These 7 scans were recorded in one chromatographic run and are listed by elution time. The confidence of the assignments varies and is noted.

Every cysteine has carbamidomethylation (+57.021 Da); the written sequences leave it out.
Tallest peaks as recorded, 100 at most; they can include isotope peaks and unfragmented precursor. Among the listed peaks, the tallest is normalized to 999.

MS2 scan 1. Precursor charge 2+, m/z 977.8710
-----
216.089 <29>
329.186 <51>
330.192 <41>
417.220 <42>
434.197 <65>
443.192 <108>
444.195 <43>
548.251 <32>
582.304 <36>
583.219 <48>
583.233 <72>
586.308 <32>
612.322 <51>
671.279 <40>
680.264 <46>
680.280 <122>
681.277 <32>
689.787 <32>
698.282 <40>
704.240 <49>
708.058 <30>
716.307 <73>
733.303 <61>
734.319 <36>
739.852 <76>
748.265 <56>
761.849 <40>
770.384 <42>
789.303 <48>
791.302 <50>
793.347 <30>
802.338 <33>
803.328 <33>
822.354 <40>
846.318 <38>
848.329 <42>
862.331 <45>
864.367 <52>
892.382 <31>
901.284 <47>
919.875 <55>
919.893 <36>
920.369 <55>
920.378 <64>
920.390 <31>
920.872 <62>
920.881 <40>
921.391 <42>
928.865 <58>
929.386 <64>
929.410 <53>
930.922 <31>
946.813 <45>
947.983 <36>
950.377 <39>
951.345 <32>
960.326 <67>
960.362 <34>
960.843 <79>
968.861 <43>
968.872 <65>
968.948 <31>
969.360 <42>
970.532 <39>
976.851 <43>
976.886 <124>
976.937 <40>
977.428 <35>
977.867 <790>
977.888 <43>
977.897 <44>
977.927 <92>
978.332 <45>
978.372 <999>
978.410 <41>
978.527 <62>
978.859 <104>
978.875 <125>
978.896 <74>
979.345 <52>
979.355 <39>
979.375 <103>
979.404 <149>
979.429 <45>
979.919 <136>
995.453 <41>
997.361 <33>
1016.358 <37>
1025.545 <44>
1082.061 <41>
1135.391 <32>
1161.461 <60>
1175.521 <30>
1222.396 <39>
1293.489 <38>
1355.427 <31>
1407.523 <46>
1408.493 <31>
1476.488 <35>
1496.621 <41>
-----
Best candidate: METVSNASSSS(ph)NPSS(ph)PGR
Conf.: 35%
Other candidates: METVSNASSS(ph)SNPSS(ph)PGR 30%; METVSNASS(ph)SSNPSS(ph)PGR 10%
The fragments leave the site open.
Assignments for the leading candidate: 329.186 is y3; 443.192 is b4-H2O; 444.195 is b4-H2O isotope; 582.304 is y6-H3PO4; 583.219 is y5; 680.280 is y6; 704.240 is y13 2+; 733.303 is b7; 802.338 is b8-H2O; 803.328 is b8-NH3; 928.865 is precursor-H3PO4 2+; 950.377 is y9-H3PO4; 968.861 is precursor-H2O 2+; 969.360 is precursor-H2O 2+ isotope; 1135.391 is y10; 1222.396 is y11; 1476.488 is y14-H2O

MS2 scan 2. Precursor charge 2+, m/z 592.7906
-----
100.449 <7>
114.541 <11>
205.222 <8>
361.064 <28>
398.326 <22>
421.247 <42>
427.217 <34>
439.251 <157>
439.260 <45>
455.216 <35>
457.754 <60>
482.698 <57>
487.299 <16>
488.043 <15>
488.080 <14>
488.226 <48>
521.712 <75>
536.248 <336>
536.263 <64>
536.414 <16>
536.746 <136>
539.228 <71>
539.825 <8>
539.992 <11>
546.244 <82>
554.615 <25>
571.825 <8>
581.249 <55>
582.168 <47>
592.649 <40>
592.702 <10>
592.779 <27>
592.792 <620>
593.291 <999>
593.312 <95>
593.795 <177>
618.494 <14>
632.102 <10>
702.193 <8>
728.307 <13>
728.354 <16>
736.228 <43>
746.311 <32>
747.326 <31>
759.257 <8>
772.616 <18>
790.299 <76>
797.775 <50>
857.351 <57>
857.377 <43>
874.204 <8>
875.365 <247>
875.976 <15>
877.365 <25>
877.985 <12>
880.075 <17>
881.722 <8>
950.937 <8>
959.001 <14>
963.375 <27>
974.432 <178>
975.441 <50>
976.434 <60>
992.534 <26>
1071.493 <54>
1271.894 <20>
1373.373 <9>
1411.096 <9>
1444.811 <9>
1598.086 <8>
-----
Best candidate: LPVEEAY(ph)KR
Conf.: 99%
Theoretical neutral mass: 1183.5638 Da; Matched intensity: 43%; From protein: Desmoplakin (DSP, P15924); Protein's organism: Homo sapiens; Stretches of unproven order: E5-A6, Y7-R9
Assignments: 421.247 is b4-H2O; 439.251 is b4; 455.216 is PVEE internal; 536.248 is y8 2+; 536.746 is y8 2+ isotope; 546.244 is y3; 592.792 is precursor 2+; 728.307 is y5-H2O; 746.311 is y5; 857.351 is y6-H2O; 875.365 is y6; 974.432 is y7; 975.441 is y7 isotope; 1071.493 is y8

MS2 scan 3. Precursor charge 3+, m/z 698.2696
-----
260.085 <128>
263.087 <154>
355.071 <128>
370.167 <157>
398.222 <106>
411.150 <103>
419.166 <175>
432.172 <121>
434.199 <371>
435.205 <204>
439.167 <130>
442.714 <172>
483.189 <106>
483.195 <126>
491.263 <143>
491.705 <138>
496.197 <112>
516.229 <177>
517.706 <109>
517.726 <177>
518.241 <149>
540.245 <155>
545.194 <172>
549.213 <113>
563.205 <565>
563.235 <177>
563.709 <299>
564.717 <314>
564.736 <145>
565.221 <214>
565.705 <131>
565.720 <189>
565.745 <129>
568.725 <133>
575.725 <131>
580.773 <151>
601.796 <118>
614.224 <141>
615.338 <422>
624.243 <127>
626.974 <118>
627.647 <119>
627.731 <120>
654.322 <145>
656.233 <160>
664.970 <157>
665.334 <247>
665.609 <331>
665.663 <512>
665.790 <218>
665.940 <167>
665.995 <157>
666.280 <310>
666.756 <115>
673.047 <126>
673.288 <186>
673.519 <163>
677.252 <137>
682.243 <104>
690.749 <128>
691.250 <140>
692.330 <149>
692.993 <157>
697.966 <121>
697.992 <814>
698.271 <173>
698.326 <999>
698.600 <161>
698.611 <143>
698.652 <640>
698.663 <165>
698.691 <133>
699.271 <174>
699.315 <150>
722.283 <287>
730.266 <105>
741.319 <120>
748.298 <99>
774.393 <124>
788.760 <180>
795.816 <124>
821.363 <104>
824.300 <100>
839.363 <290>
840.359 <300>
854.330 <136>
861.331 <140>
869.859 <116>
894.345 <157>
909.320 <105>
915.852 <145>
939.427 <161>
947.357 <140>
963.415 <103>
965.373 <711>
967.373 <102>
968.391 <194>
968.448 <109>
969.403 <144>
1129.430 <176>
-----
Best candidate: TRGT(ph)PEDGACEGS(ph)PLEEK
Conf.: 65%
Other candidates: T(ph)RGTPEDGACEGS(ph)PLEEK 35%
The fragments leave the site open.
From protein: RNA-binding protein 20 (RBM20, Q5T481); Protein's organism: Homo sapiens
Assignments for the leading candidate: 370.167 is b7-H3PO4 2+; 398.222 is b4-H3PO4; 419.166 is b7 2+; 434.199 is b9-H3PO4 2+; 439.167 is b8-NH3 2+; 483.189 is b9 2+; 496.197 is b4; 563.205 is b10 2+; 563.709 is b10 2+ isotope; 564.717 is y9 2+; 565.221 is y9 2+ isotope; 565.720 is y9 2+ 2nd isotope; 615.338 is y5; 627.731 is b11 2+; 656.233 is b12 2+; 665.609 is precursor-H3PO4 3+; 665.940 is precursor-H3PO4 3+ isotope; 666.280 is precursor-H3PO4 3+ 2nd isotope; 677.252 is y12-H2O 2+; 690.749 is b13-H3PO4 2+; 691.250 is b13-H3PO4 2+ isotope; 698.271 is precursor 3+; 698.600 is precursor 3+ isotope; 698.611 is precursor 3+ isotope; 722.283 is b6; 795.816 is b15-H3PO4 2+; 839.363 is y7; 840.359 is y7 isotope; 894.345 is b8; 909.320 is b16 2+; 947.357 is b9-H2O; 965.373 is b9; 968.391 is y8

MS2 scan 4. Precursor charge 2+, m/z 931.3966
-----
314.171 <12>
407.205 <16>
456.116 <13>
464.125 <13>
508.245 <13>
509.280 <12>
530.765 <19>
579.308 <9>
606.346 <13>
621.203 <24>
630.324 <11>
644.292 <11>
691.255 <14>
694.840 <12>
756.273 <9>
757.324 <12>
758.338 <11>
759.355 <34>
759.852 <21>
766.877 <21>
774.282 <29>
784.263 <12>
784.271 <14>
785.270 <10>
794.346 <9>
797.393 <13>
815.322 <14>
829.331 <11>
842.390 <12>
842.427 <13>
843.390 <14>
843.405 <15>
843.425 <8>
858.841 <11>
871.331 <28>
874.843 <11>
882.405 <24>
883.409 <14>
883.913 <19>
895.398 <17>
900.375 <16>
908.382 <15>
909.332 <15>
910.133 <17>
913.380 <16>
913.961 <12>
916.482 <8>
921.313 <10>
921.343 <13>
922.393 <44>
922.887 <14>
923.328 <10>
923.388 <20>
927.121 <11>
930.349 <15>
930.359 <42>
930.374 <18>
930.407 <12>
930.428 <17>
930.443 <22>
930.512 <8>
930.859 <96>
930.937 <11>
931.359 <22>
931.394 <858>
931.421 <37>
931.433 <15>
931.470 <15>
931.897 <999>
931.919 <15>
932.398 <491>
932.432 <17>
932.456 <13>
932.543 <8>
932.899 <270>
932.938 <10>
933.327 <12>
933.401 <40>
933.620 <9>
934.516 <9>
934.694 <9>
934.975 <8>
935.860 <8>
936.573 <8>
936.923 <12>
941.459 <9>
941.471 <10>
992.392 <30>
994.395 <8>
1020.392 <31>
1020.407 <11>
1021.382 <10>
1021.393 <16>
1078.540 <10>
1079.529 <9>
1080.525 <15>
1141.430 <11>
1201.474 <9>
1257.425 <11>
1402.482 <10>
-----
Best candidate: Y(ph)TEFYHVPTHSDASK
Conf.: 95%
Theoretical neutral mass: 1860.7720 Da; Matched intensity: 30%; From protein: PDZ and LIM domain protein 5 (PDLIM5, Q96HC4); Protein's organism: Homo sapiens; Stretches of unproven order: Y1-T2, P8-T9, H10-K15
Assignments: 456.116 is b3-H2O; 530.765 is y10-H2O 2+; 621.203 is b4; 644.292 is y6; 694.840 is y12 2+; 759.355 is y13 2+; 759.852 is y13 2+ isotope; 784.263 is b5; 785.270 is b5 isotope; 842.390 is y8; 882.405 is precursor-H3PO4 2+; 921.313 is b6; 922.393 is precursor-H2O 2+; 922.887 is precursor-H2O 2+ isotope; 923.388 is precursor-H2O 2+ 2nd isotope; 931.394 is precursor 2+; 941.471 is y9; 992.392 is a7; 1020.392 is b7; 1021.393 is b7 isotope; 1078.540 is y10

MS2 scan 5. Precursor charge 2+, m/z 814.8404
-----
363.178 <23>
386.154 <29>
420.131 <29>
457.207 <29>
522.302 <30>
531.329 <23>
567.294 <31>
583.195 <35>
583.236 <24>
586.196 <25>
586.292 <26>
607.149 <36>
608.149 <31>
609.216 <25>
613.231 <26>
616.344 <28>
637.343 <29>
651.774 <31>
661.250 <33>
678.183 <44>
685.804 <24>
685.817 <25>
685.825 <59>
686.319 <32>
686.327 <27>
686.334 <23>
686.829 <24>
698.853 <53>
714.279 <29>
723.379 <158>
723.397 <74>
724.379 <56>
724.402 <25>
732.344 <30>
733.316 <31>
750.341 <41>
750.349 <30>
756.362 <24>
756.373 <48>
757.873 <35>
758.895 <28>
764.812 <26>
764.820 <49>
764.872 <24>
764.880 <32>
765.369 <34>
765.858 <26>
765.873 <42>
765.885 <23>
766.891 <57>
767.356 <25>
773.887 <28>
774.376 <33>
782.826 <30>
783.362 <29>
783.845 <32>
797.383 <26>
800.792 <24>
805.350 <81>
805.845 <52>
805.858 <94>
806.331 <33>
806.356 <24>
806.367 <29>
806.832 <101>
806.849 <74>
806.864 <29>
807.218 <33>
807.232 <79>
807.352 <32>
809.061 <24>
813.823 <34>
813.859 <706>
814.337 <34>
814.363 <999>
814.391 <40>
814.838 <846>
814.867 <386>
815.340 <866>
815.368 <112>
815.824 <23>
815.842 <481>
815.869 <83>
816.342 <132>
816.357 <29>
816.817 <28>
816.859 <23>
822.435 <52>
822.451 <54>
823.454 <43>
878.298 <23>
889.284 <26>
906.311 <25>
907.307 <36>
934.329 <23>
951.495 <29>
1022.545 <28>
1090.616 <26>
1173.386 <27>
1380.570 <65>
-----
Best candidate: TM(ox)DY(ph)AEVSNTFVR
Conf.: 99%
Theoretical neutral mass: 1627.6589 Da; Matched intensity: 38%; From protein: DNA-directed RNA polymerase III subunit RPC3 (POLR3C, Q9BUI4); Protein's organism: Homo sapiens; Stretches of unproven order: T1-M2, D3-Y4, S8-N9, T10-R13
Assignments: 522.302 is y4; 607.149 is b4; 678.183 is b5; 723.379 is y6; 724.379 is y6 isotope; 765.858 is precursor-H3PO4 2+; 806.331 is precursor-NH3 2+; 807.232 is b6; 814.838 is precursor 2+; 815.340 is precursor 2+ isotope; 815.842 is precursor 2+ 2nd isotope; 816.342 is precursor 2+ 3rd isotope; 822.451 is y7; 823.454 is y7 isotope; 878.298 is a7; 906.311 is b7; 951.495 is y8; 1022.545 is y9; 1380.570 is y11

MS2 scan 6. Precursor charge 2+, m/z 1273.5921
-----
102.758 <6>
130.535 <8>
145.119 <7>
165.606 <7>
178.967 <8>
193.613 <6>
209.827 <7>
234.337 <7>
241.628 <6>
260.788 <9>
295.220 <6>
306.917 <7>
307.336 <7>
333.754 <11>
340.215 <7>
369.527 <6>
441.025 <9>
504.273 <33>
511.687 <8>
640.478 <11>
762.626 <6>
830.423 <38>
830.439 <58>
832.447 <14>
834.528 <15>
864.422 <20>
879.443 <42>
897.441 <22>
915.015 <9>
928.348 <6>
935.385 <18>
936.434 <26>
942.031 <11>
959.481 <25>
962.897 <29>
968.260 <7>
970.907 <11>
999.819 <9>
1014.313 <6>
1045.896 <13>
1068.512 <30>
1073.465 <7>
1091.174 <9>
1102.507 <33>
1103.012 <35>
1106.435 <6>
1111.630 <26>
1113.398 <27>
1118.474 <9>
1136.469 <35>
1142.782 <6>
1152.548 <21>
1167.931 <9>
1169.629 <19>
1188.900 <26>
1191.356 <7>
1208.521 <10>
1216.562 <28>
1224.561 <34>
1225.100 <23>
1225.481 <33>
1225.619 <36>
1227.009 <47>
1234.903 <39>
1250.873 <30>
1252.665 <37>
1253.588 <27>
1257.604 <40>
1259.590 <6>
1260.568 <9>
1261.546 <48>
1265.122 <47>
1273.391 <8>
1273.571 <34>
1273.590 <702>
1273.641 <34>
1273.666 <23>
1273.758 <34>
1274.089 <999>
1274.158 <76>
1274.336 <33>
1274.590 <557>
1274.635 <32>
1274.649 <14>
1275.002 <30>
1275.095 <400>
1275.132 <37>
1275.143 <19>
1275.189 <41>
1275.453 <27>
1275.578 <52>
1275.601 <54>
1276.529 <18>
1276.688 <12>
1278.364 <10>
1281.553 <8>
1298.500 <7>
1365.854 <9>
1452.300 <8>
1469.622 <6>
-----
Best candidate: DGAVNGPSVVGDQT(ph)PIEPQTSIER
Conf.: 80%
Other candidates: DGAVNGPS(ph)VVGDQTPIEPQTSIER 5%
The fragments leave the site open.
From protein: Nuclear autoantigenic sperm protein (NASP, P49321); Protein's organism: Homo sapiens
Assignments for the leading candidate: 504.273 is y4; 830.439 is y7; 936.434 is b11-NH3; 959.481 is y8; 1068.512 is b12; 1102.507 is y20 2+; 1103.012 is y20 2+ isotope; 1169.629 is y10; 1252.665 is y11-H3PO4; 1273.590 is precursor 2+

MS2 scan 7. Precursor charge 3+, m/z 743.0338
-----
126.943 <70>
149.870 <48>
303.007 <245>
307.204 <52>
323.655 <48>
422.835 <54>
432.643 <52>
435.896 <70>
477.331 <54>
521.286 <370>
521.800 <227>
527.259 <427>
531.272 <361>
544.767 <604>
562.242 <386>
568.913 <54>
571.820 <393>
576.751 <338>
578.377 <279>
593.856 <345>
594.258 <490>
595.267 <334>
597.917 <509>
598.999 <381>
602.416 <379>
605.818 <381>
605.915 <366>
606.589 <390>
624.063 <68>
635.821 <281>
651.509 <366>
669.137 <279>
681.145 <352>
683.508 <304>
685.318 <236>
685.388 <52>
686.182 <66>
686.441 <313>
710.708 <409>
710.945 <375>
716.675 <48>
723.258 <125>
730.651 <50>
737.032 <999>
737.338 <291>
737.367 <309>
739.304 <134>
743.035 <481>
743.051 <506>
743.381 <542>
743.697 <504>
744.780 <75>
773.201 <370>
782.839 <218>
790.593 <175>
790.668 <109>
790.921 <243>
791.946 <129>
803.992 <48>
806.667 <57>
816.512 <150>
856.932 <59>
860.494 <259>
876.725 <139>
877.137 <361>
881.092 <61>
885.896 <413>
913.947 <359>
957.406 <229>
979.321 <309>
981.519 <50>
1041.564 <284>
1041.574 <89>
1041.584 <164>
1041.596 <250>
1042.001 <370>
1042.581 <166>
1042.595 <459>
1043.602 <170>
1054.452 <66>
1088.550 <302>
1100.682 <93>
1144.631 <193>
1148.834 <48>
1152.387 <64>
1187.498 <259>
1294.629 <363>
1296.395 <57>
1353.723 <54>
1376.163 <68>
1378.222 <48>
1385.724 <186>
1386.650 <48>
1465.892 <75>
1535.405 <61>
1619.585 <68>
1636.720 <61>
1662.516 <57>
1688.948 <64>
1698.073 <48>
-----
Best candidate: KPSAPS(ph)PPDQTPEEDLVIVK
Conf.: 75%
Other candidates: KPS(ph)APSPPDQTPEEDLVIVK 15%
The fragments leave the site open.
From protein: Zinc finger protein with KRAB and SCAN domains 8 (ZKSCAN8, Q15776); Protein's organism: Homo sapiens
Assignments for the leading candidate: 521.286 is y9 2+; 544.767 is b11-H3PO4 2+; 571.820 is y10 2+; 686.441 is y6; 737.032 is precursor-H2O 3+; 737.367 is precursor-H2O 3+ isotope; 743.035 is precursor 3+; 957.406 is b9; 1041.584 is y9; 1042.581 is y9 isotope; 1088.550 is b11-H3PO4; 1385.724 is y12

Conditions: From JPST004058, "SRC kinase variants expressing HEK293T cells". The sample was prepared from Homo sapiens. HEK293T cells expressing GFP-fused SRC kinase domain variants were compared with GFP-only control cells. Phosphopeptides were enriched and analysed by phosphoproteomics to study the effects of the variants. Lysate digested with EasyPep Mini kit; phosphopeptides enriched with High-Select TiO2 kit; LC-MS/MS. Digestion of the proteins employed trypsin.